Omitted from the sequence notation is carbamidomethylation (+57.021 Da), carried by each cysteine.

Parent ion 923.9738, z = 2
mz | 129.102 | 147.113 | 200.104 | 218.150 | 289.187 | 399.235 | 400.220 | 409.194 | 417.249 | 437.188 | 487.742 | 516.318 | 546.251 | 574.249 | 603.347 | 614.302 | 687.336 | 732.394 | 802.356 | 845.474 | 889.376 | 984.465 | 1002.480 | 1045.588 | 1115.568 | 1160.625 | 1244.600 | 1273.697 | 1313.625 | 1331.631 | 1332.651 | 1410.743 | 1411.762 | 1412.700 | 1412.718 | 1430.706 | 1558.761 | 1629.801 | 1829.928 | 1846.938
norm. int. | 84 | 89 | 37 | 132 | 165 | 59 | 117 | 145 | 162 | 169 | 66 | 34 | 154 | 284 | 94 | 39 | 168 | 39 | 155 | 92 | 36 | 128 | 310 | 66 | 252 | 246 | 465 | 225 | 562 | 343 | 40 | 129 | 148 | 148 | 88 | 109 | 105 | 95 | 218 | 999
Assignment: GAGNHHIDSLLESVQAAK
Probability: 99%
Close rivals: -
Mods: none; Chemical formula: C78H127N25O27; Calculated mass: 1845.9333 Da; Mass error: -0.1 ppm; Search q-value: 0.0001; Taxon: Trichoplusia ni; Observed mass: 1845.933 Da; Residues whose order the peaks leave open: G1-H5
Assignments: precursor = 1846.938, b13-H2O = 1313.625, b12 = 1244.600, b13 = 1331.631, b10 = 1002.480, b6 = 574.249, b11 = 1115.568, y11 = 1160.625, y12 = 1273.697, b5 = 437.188, b7 = 687.336, y3 = 289.187, y4 = 417.249, b8 = 802.356, a6 = 546.251, b14-H2O = 1412.700, a5 = 409.194, y2 = 218.150, y13 = 1410.743, b10-H2O = 984.465, y4-NH3 = 400.220, b14 = 1430.706, b15 = 1558.761, b16 = 1629.801, y6 = 603.347, y8 = 845.474, y1 = 147.113, y1-H2O = 129.102, y10 = 1045.588, y4-H2O = 399.235, y7 = 732.394, b12-NH3++ = 614.302, int QA = 200.104, b9 = 889.376, y5 = 516.318

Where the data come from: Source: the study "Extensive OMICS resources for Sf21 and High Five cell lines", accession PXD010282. Species listed for the study: Spodoptera frugiperda and Trichoplusia ni. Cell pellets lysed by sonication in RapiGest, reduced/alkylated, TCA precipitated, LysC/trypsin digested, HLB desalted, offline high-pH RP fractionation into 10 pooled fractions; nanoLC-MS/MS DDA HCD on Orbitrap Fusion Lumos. The sample: strain: High Five; material: cells; extract: tryptic peptides, high pH reversed-phase prefractionated; method: MaxQuant Andromeda peak list, HCD FTMS. The enzyme used for digestion was trypsin. These are deconvoluted peaks, so an ion of higher charge, the precursor included, can appear at its 1+ m/z.